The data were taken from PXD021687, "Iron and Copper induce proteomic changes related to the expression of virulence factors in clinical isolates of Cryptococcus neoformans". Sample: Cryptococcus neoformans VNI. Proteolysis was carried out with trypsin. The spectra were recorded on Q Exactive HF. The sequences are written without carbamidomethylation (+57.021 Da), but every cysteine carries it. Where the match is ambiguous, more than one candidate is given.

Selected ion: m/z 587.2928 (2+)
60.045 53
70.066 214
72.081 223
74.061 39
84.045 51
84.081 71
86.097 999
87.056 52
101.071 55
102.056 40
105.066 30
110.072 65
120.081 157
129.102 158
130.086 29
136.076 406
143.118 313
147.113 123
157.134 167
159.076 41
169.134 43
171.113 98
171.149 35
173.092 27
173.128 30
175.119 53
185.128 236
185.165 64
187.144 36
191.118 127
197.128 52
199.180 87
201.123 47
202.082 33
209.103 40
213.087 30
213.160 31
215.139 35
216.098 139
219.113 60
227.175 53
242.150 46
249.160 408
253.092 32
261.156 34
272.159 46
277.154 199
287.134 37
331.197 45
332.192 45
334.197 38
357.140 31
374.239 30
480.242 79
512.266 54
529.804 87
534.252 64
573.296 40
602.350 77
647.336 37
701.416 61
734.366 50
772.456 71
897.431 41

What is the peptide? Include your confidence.
YLYSLSDANK [99%]

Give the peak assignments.
mz,ion
60.05,imm. S
84.08,imm. K-NH3
86.10,imm. L/I
87.06,imm. N
129.10,y1-H2O
130.09,y1-NH3
136.08,imm. Y
147.11,y1
249.16,a2
261.16,y2
277.15,b2
332.19,y3
534.25,y5
647.34,y6
734.37,y7
897.43,y8
Likely interfering peptide: LASQAVDLNLK/2 at m/z 586.34, with b2 185.13, b3 272.16, y3 374.24, y5 602.35, y6 701.42, y7 772.46